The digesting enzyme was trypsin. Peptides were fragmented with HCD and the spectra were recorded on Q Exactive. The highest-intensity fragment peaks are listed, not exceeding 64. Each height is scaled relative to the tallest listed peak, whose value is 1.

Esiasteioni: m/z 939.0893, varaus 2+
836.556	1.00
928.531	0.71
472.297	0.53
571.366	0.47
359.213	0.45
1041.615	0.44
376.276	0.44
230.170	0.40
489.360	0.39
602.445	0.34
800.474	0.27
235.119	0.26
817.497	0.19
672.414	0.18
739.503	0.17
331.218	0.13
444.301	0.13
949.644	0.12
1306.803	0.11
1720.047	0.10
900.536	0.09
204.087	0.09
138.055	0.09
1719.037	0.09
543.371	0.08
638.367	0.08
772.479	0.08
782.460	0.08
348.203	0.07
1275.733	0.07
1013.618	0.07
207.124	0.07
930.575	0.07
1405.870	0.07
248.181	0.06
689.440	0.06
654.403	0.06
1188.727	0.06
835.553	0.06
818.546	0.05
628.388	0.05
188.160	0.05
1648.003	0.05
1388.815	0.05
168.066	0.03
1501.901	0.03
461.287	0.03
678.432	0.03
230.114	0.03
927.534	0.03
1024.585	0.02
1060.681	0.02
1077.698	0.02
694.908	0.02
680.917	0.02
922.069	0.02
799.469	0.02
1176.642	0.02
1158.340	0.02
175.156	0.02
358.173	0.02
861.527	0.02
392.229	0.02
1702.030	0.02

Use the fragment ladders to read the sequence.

The uncharged mass of the precursor at m/z 939.0893 (2+) is 1876.164 Da.

In the y series, reading runs from the C-terminus and begins at water plus a proton (19.018):
y1 376.276: +357.258 = K(+229.16)
y2 489.360: +113.084 = L/I
y3 602.445: +113.085 = L/I
y4 739.503: +137.058 = H
y5 836.556: +97.053 = P
y6 949.644: +113.088 = L/I
y7 1077.698: +128.054 = Q
y9 1306.803: +229.105 = a mass that would fit Q + T
y10 1405.870: +99.067 = V
From the final y ion to the full peptide (MH+): 471.30 = a mass that would fit E + L/I, after taking off the terminal +229.16

b ladder, read from the N-terminal end, beginning with a proton (1.007):
b1 359.213: +358.206 = E with the terminal +229.16
b2 472.297: +113.084 = L/I
b3 571.366: +99.069 = V
b4 672.414: +101.048 = T
b5 800.474: +128.060 = Q
b6 928.531: +128.057 = Q
b7 1041.615: +113.084 = L/I
b9 1275.733: +234.118 = a mass that would fit A + Y, or F + S, or H + P
b10 1388.815: +113.082 = L/I
b11 1501.901: +113.086 = L/I
(MH+ - H2O) less the final b ion: 357.26 = K(+229.16)

So the match is (tmt)-ELVTQQLPHLLK(tmt), and its mass works out to 1876.155 Da. The mass differences alone cannot distinguish L from I.

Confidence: confident, 99%
Ions assigned:
| m/z | ion |
|---|---|
| 376.276 | y1+ |
| 489.360 | y2+ |
| 602.445 | y3+ |
| 739.503 | y4+ |
| 836.556 | y5+ |
| 949.644 | y6+ |
| 1077.698 | y7+ |
| 1306.803 | y9+ |
| 1405.870 | y10+ |
| 359.213 | b1+ |
| 472.297 | b2+ |
| 571.366 | b3+ |
| 672.414 | b4+ |
| 800.474 | b5+ |
| 928.531 | b6+ |
| 1041.615 | b7+ |
| 1275.733 | b9+ |
| 638.367 | b9++ |
| 1388.815 | b10+ |
| 694.908 | b10++ |
| 1501.901 | b11+ |
| 1060.681 | y7-NH3+ |
| 1188.727 | y8-NH3+ |
| 654.403 | b4-H2O+ |
| 782.460 | b5-H2O+ |
| 1024.585 | b7-NH3+ |
| 331.218 | a1+ |
| 444.301 | a2+ |
| 543.371 | a3+ |
| 772.479 | a5+ |
| 900.536 | a6+ |
| 1013.618 | a7+ |
| 930.575 | precursor-NH3++ |
| 207.124 | internal PH-CO |
| 230.114 | internal TQ |
| 235.119 | internal PH |
| 348.203 | internal LPH |
| 358.173 | internal TQQ |
| 461.287 | internal LPHL |
| 230.170 | intact tag |